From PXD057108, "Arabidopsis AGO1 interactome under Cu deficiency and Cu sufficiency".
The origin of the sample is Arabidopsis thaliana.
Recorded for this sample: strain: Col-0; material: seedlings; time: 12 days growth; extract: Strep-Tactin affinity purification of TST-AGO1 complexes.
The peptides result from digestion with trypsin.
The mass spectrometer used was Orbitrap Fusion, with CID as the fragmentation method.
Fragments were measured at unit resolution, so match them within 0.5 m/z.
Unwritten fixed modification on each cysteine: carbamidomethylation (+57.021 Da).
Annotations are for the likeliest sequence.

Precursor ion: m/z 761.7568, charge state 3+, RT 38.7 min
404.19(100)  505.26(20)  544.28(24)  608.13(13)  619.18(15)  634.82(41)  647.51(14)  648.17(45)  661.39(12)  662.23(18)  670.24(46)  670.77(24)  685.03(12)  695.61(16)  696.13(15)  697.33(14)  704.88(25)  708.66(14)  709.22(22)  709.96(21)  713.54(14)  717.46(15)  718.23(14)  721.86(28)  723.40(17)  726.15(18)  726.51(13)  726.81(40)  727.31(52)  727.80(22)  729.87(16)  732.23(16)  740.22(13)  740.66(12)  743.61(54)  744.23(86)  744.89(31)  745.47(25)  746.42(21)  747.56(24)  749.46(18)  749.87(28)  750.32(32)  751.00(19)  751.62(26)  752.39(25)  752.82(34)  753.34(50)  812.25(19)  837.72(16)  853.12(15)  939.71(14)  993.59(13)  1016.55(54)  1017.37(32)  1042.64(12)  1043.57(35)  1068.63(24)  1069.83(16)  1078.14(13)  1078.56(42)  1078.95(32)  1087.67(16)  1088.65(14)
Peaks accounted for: 662.23: y6, 1016.55: y9, 1087.67: y10, 544.28: y10^2, 708.66: y13^2, 1042.64: y19^2, 1078.56: y20^2, 740.66: b7, 939.71: b9, 1068.63: b10, 634.82: b12^2, 723.40: b7-NH3, 1017.37: y9 13C, 1088.65: y10 13C
Match: KAVLTNIQAEKAPQEVTSEVK
ID confidence: 90%
Calculated mass: 2282.2482 Da; Mass error: +0.2 ppm; Explained intensity: 20%; Observed mass: 2282.249 Da; Order not fixed by the main ion series: V3-I7, P13-E15, V16-K21